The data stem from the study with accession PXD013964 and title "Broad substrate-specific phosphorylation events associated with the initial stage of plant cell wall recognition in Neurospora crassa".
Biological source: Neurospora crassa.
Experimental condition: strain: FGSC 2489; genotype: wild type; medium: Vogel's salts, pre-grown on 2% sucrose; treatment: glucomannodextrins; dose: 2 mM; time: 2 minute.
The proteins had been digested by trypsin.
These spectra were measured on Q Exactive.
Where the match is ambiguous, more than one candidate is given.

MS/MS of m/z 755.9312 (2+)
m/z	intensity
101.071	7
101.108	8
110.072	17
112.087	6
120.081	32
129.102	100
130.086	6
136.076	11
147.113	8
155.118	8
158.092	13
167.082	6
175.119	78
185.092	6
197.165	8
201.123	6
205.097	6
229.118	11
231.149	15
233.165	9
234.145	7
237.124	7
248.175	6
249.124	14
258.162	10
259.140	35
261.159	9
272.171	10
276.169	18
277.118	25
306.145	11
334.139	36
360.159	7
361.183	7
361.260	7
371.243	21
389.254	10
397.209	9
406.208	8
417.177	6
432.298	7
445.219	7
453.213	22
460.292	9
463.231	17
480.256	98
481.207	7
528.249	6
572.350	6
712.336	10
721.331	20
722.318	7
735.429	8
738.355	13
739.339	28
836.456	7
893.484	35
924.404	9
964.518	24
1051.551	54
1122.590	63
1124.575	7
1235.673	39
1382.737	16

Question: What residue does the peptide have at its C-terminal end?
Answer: R = arginine.

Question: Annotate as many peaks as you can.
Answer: 101.11 -> a1, 112.09 -> imm. R-NH3, 120.08 -> imm. F, 136.08 -> imm. Y, 158.09 -> y1-NH3, 175.12 -> y1, 233.17 -> int(FI-CO), 248.18 -> a2, 258.16 -> b2-H2O, 259.14 -> b2-NH3, 261.16 -> int(FI), 276.17 -> b2, 361.26 -> a3, 371.24 -> b3-H2O, 389.25 -> b3, 432.30 -> a4, 460.29 -> b4, 572.35 -> y5, 836.46 -> y7, 893.48 -> y8, 964.52 -> y9, 1051.55 -> y10, 1122.59 -> y11, 1124.58 -> b11, 1235.67 -> y12, 1382.74 -> y13

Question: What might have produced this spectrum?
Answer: KFIASAGTYANLVR
Reliability: high